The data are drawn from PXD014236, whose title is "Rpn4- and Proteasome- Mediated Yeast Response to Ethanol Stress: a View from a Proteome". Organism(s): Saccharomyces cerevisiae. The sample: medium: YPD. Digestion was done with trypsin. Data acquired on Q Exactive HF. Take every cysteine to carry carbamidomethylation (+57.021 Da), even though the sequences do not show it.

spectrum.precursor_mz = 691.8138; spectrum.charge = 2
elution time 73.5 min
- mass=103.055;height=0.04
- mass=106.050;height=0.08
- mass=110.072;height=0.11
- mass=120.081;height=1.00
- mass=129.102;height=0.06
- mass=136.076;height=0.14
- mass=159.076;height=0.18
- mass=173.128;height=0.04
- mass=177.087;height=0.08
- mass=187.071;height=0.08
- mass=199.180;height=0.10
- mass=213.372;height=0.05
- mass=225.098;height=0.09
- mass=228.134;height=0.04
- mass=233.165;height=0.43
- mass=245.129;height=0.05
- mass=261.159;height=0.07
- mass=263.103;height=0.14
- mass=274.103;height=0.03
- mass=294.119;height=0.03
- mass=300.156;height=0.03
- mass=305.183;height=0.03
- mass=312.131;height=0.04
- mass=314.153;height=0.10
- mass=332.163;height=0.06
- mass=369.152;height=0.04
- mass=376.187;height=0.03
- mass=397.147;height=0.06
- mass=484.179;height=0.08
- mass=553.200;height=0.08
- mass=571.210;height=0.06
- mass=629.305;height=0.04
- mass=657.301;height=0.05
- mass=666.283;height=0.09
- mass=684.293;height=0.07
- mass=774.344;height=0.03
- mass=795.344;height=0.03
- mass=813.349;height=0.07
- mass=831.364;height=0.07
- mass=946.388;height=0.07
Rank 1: AAFGYFSNACFK (0.60)
Observed mass: 1381.613 Da
Fragment assignments:
- F immonium, 120.081
- y1-H2O, 129.102
- Y immonium, 136.076
- a6, 629.305
- b6, 657.301